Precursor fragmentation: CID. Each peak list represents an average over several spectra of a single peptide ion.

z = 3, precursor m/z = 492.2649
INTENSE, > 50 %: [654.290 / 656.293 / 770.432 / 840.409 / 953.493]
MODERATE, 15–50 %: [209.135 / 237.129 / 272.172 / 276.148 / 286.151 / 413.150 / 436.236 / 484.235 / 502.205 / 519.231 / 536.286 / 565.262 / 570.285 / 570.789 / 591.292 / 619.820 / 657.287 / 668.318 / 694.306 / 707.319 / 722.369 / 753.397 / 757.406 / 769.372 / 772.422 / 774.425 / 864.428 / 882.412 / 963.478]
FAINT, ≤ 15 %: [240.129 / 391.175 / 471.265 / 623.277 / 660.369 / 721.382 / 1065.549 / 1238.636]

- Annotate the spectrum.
  276.148 y2 +EK, 391.175 y3 +D, 519.231 y4 +Q, 656.293 y5 +H, 769.372 y6 +L, 840.409 y7 +A, 953.493 y8 +I, 570.285 y9++ +W, 1238.636 y10 +V, 619.820 y10++, 237.129 b2 +VH, 502.205 y4-NH3, 209.135 a2, 286.151 int VW, 536.286 int HVWI, 570.789 y9++ isotope, 657.287 y5 isotope

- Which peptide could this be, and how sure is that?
  * VHVWIALHQDEK (prob. 0.99)

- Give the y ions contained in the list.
  y2, y3, y4, y5, y6, y7, y8, y9 and y10.